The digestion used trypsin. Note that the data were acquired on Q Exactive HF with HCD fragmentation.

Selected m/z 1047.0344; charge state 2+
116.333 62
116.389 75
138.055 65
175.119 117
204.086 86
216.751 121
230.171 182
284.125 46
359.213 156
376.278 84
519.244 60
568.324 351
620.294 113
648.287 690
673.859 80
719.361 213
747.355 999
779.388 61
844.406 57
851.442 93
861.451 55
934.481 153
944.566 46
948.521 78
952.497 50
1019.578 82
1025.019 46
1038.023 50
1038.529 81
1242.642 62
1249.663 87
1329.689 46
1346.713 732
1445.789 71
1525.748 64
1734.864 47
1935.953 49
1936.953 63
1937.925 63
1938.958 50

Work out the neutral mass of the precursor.
From (m/z − 1.00728) × 2 we get 2092.054 Da.

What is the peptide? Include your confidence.
(tmt)-EC(cam)EVPPSLTPADVFFR
Match confidence: confident
Next best: none

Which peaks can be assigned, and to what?
ion	m/z
y1	175.12
whole tag	230.17
int PAD	284.13
b1	359.21
b2	519.24
y4	568.32
a3	620.29
b3	648.29
y12^2+	673.86
a4	719.36
b4	747.36
b5	844.41
y7	851.44
y8-18	934.48
y8	952.50
p-18^2+	1038.02
p-17^2+	1038.53
y11	1249.66
y12-17	1329.69
y12	1346.71
y13	1445.79
b12	1525.75
y15	1734.86

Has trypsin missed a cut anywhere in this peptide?
It has none.